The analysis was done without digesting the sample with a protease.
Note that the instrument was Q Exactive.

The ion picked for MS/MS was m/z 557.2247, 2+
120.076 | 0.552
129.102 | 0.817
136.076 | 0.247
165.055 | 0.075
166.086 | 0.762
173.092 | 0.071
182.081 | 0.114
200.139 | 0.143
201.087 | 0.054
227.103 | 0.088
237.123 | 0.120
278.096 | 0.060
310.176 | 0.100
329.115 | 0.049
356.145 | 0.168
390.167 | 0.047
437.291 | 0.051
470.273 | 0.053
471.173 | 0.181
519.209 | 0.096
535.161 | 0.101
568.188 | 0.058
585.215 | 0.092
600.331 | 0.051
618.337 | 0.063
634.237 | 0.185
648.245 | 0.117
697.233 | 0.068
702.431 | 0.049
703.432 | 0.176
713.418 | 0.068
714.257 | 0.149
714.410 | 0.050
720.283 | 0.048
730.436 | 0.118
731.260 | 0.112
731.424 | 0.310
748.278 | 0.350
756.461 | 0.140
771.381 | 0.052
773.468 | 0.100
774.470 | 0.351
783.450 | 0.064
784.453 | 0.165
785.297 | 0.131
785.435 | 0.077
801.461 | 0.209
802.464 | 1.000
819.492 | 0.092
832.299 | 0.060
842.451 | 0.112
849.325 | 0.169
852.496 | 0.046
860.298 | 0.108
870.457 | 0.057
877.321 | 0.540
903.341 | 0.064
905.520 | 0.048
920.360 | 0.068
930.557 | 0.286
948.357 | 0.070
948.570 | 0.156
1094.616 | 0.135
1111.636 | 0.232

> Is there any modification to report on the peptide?
The answer is no.

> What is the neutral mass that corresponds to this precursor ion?
The value is 1112.435 Da, the product of (m/z − 1.00728) and 2.

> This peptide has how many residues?
Peptide length = 9 residues.

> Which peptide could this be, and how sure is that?
1. YPEEDNEAF, probability 0.99

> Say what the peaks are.
- 136.076: Y immonium
- 166.086: y(1)
- 237.123: y(2)
- 356.145: PEE internal
- 390.167: b(3)
- 471.173: PEED internal
- 519.209: b(4)
- 585.215: PEEDN internal
- 634.237: b(5)
- 714.257: PEEDNE internal
- 720.283: a(6)
- 748.278: b(6)
- 849.325: a(7)
- 860.298: b(7)-17
- 877.321: b(7)
- 920.360: a(8)
- 948.357: b(8)